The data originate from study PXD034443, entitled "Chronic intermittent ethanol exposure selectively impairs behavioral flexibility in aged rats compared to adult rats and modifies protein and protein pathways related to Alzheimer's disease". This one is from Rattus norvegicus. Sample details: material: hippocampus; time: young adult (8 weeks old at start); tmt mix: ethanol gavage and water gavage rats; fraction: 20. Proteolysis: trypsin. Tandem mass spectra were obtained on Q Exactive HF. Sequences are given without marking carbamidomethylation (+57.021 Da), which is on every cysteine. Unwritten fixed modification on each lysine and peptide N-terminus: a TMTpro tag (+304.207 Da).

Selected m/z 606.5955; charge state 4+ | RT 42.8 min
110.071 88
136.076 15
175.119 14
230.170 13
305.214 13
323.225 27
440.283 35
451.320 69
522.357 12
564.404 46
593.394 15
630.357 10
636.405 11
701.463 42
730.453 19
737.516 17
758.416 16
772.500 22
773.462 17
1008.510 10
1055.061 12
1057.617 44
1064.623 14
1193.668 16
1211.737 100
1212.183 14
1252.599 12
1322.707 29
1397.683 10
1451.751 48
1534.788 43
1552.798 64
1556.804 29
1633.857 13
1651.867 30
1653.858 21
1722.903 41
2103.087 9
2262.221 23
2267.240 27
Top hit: KPDDEEETVAHIK
Probability correct: 0.99
Also possible: n/a
PTMs: only the fixed ones
Molecular formula: C88[13C]21H178N20[15N]6O34
Calculated monoisotopic mass: 2422.3525 Da
Error: +0.1 ppm
Share of listed intensity explained: 55%
Bond coverage: 10 of 12
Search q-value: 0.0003
Protein's organism: Rattus norvegicus
Observed mass: 2422.353 Da
Residues whose order the peaks leave open: P2-D4
Explained peaks: imm(H) = 110.071, intact tag = 305.214, y1 = 451.320, y2 = 564.404, y3 = 701.463, b1 = 737.516, y4 = 772.500, b4 = 1064.623, b5 = 1193.668, precursor++ = 1212.183, b6 = 1322.707, b7 = 1451.751, b8-H2O = 1534.788, b8 = 1552.798, b9-H2O = 1633.857, b9 = 1651.867, b10 = 1722.903